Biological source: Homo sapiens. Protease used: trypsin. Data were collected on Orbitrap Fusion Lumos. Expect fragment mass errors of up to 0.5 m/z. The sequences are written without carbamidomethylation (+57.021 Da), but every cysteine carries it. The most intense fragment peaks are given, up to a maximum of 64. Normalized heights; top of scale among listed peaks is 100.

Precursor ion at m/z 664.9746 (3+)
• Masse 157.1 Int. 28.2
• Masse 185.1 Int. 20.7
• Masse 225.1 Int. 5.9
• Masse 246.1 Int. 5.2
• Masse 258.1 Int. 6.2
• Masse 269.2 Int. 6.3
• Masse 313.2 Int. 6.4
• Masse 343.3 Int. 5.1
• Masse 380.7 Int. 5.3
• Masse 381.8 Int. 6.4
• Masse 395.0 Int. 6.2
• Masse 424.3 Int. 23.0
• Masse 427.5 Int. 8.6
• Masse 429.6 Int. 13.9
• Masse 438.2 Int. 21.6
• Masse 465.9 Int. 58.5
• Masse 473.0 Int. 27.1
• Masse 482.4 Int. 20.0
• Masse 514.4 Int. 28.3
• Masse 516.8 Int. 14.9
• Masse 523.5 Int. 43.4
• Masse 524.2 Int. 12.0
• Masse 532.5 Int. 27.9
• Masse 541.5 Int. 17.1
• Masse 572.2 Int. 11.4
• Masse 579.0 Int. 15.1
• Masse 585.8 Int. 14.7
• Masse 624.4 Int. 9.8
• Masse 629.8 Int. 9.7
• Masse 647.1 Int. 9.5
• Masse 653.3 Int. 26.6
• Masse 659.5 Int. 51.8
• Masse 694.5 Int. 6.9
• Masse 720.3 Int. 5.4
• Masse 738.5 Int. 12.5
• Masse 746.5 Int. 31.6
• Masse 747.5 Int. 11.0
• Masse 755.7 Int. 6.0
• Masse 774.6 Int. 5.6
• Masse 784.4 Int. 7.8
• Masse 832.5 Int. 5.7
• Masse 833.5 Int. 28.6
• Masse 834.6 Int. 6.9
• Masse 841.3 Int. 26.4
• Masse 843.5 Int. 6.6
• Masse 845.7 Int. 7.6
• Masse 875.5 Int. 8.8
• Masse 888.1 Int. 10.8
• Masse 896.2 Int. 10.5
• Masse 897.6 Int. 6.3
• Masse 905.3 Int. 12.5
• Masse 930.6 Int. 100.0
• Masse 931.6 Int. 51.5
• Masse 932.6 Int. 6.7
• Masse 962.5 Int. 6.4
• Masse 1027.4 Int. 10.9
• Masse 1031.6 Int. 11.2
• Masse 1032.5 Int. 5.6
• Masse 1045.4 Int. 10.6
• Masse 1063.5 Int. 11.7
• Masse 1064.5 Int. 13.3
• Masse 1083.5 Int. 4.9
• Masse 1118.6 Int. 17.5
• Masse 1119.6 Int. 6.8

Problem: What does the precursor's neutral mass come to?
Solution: (m/z − 1.00728) × 3 = 1991.902 Da.

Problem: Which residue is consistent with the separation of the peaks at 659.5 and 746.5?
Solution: The step is 87.0; serine (S) has residue mass 87.0 and matches it.

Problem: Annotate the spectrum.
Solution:
y6: 659.5
y7 +S: 746.5
y8 +S: 833.5
y9 +P: 930.6
y9(2+): 465.9
y10 +T: 1031.6
y11 +S: 1118.6
y16(2+): 841.3
y17(2+) +Q: 905.3
b2 +SP: 185.1
b3 +Q: 313.2
b4 +N: 427.5
b5 +S: 514.4
b7 +HS: 738.5
b8 +H: 875.5
b8(2+): 438.2
b9 +S: 962.5
b10 +T: 1063.5
b10(2+): 532.5
b12(2+) +PS: 624.4
y17-H2O(2+): 896.2
b7-H2O: 720.3
b9-H2O(2+): 473.0
a2 or b3(2+): 157.1
y5 or b11-H2O(2+): 572.2
y7 isotope: 747.5
y8 isotope: 834.6
y9 isotope: 931.6
y10 isotope: 1032.5
y11 isotope: 1119.6

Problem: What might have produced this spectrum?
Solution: SPQNSHSHSTPSSSVRPNS (99%)